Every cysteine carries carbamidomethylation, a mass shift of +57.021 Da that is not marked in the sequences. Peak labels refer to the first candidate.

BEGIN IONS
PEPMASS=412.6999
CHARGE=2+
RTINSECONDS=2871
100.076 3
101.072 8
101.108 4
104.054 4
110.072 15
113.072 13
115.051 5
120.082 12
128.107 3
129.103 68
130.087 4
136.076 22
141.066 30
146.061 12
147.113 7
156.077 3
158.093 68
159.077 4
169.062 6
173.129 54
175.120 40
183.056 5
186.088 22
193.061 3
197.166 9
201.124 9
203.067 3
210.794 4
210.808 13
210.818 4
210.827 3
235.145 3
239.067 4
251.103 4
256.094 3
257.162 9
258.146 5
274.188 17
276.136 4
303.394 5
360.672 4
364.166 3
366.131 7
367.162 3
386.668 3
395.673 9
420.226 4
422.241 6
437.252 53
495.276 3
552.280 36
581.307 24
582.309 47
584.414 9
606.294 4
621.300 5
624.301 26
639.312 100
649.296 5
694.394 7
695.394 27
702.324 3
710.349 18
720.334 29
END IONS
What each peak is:
175.120 y1
274.188 y2
437.252 y3
552.280 y4
639.312 y5
710.349 y6
186.088 b2
257.162 y2-NH3
420.226 y3-NH3
621.300 y5-H2O
169.062 b2-NH3
256.094 b3-NH3
158.093 a2
141.066 int. AS-H2O
159.077 int. AS
203.067 int. SD
366.131 int. SDY
136.076 imm Y
Interpretation: NASDYVR
Reliability: 99%
Elemental formula: C34H53N11O13
Calculated monoisotopic mass: 823.3824 Da
Intensity explained: 47%
Bonds covered: 6 of 6
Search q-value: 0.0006
Measured neutral mass: 823.385 Da

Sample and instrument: organism=Drosophila melanogaster. Digestion of the proteins employed trypsin. The data were collected using HCD fragmentation.